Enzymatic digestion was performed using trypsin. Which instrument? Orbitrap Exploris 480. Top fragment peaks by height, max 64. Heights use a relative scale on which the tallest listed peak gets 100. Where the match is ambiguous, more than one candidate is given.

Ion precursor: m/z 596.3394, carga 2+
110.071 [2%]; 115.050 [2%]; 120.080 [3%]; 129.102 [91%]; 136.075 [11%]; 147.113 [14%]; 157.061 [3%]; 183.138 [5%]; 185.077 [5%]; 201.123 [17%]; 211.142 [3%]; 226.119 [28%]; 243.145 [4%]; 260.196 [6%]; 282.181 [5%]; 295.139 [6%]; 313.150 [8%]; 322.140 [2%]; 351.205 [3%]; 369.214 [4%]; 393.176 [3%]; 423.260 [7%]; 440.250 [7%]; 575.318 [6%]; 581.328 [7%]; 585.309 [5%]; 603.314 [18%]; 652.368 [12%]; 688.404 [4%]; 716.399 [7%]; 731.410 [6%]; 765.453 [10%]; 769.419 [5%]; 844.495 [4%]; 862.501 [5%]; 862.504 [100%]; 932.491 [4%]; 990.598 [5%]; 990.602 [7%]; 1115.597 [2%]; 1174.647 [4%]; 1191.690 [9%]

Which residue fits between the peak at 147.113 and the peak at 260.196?
The peaks are 113.083 apart, matching leucine or isoleucine (L/I) with residue mass 113.084.

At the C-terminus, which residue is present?
Lysine (K).

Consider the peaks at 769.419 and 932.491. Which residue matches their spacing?
The residue mass of tyrosine (Y) is 163.063, which matches the gap of 163.072.

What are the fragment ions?
147.113 = y1; 260.196 = y2; 423.260 = y3; 581.328 = y5; 652.368 = y6; 765.453 = y7; 862.504 = y8; 990.598 = y9; 769.419 = b8; 932.491 = b9; 129.102 = y1-H2O; 844.495 = y8-H2O; 313.150 = b3-NH3; 211.142 = internal PL; 243.145 = internal NK; 282.181 = internal PLA; 322.140 = internal SAY; 369.214 = internal PLAS; 393.176 = internal ASAY; 440.250 = internal PLASA; 603.314 = internal PLASAY; 136.075 = imm(Y)

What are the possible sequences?
SNKPLASAYIK (secure)